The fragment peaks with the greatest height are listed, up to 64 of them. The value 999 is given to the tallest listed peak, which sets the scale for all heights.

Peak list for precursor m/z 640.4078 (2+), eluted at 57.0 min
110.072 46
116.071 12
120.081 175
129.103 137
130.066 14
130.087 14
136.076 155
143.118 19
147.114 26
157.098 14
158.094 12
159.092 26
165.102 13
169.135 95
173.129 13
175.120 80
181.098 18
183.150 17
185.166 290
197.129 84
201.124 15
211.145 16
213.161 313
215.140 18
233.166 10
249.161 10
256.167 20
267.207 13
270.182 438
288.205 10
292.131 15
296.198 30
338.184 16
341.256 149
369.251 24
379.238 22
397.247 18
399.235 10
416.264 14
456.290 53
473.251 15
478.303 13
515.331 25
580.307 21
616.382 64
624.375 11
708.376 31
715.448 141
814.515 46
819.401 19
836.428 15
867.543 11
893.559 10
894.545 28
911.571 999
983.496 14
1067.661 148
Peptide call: LVGVPVVTVQLR
Confidence in the match: 99%
Next best: none in contention
Mods: none
Molecular formula: C59H106N16O15
Precursor mass error: -1.0 ppm
Share of listed intensity explained: 81%
Cleavages seen: 10 of 11
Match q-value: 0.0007
Neutral mass: 1278.801 Da
Stretches of unproven order: L1-V2
Assignments: y8 911.571 | b3 270.182 | b2 213.161 | a2 185.166 | a4 341.256 | y10 1067.661 | y6 715.448 | int. VG-CO 129.103 | int. VP-CO 169.135 | int. VP 197.129 | y1 175.120 | y5 616.382 | y8^2 456.290 | y7 814.515 | int. VPV 296.198 | y8-NH3 894.545 | y4 515.331 | b4 369.251 | int. VGV 256.167 | int. PVVT 397.247 | int. VT 201.124 | y3 416.264 | int. VG 157.098 | int. VT-CO 173.129 | y1-NH3 158.094 | int. PVVTVQ 624.375 | y8-H2O 893.559 | y2 288.205 | y3-NH3 399.235

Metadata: Protein digestion was performed with trypsin. The experiment used HCD for fragmentation.